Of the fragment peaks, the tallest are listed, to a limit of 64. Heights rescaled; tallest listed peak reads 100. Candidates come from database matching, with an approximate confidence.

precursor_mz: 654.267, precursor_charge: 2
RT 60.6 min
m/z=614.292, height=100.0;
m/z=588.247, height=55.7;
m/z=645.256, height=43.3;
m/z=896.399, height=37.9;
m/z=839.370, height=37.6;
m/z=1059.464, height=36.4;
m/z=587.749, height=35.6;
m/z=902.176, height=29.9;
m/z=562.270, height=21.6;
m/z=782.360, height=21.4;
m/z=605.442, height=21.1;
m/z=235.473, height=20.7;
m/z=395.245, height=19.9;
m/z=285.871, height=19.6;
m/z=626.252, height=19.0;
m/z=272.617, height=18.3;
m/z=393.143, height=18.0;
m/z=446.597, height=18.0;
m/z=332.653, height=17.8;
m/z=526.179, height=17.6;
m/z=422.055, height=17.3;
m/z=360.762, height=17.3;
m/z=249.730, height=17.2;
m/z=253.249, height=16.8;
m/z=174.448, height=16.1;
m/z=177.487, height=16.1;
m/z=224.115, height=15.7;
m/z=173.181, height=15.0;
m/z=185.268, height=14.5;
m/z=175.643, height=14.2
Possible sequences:
#1 RGAYGGGYGGYDD	99%
Modifications: none; Formula: C56H74N16O21; Monoisotopic mass: 1306.5214 Da; Share of listed intensity explained: 35%; Bonds covered: 6 of 12; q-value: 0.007
Annotated peaks: int(GGYD) (393.14); y(5) (526.18); b(6) (562.27); b(12)++ (587.75); precursor-H2O++ (645.26); b(8) (782.36); b(9) (839.37); b(10) (896.40); b(11) (1059.46)

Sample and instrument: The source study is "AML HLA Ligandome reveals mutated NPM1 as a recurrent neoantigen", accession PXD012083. Sample: Homo sapiens. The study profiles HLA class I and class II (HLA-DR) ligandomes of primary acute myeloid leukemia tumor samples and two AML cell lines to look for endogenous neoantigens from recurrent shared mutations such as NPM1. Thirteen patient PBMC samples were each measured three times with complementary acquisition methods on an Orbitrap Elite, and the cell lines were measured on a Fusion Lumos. Recorded for this sample: material: peripheral blood mononuclear cells; clinical group: acute myeloid leukemia; extract: HLA-bound peptides (immunoprecipitation). Digestion protocol: none (no protease). Dissociation method: CID.